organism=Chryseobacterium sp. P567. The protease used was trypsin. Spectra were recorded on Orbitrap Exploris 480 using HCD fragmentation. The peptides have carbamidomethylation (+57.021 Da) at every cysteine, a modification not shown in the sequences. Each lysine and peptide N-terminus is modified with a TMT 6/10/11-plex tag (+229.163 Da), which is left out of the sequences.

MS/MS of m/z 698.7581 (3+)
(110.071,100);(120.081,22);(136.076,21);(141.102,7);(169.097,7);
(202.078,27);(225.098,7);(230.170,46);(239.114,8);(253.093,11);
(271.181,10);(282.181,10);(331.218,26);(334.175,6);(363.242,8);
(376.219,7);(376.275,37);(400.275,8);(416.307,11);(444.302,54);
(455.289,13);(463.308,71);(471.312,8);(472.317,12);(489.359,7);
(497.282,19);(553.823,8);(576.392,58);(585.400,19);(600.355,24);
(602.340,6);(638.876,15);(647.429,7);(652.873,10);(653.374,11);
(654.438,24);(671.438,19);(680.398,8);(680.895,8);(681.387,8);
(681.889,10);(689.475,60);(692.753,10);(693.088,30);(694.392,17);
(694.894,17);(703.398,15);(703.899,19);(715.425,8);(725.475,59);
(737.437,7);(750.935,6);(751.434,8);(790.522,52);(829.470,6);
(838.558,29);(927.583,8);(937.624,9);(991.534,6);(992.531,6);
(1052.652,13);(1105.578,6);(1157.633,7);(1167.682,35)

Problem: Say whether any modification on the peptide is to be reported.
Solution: No, nothing to report.

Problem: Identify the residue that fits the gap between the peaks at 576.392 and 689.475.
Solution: It works out to 113.083, which fits leucine or isoleucine (L/I) (residue mass 113.084).

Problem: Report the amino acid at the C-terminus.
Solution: Lysine, symbol K.

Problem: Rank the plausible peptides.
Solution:
1) TIPIAIVDDHTLISK, probability 99%

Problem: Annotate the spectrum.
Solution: 110.071 is imm. H | 225.098 is int(DH-CO) | 230.170 is cleaved tag | 239.114 is int(HT) | 253.093 is int(DH) | 282.181 is int(PIA) | 331.218 is b1 | 376.275 is y1 | 416.307 is a2 | 444.302 is b2 | 455.289 is y6-H2O²⁺ | 463.308 is y2 | 576.392 is y3 | 652.873 is b10²⁺ | 653.374 is b10²⁺ 13C | 654.438 is b4 | 689.475 is y4 | 692.753 is precursor-H2O³⁺ | 694.392 is b11-H2O²⁺ | 694.894 is b11-H2O²⁺ 13C | 703.398 is b11²⁺ | 703.899 is b11²⁺ 13C | 725.475 is b5 | 750.935 is b12-H2O²⁺ | 751.434 is b12-H2O²⁺ 13C | 790.522 is y5 | 838.558 is b6 | 927.583 is y6 | 937.624 is b7 | 1052.652 is b8 | 1157.633 is y8 | 1167.682 is b9

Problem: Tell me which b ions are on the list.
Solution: b1, b2, b4, b5, b6, b7, b8, b9, b10 and b11.

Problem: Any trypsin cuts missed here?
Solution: No missed cleavages.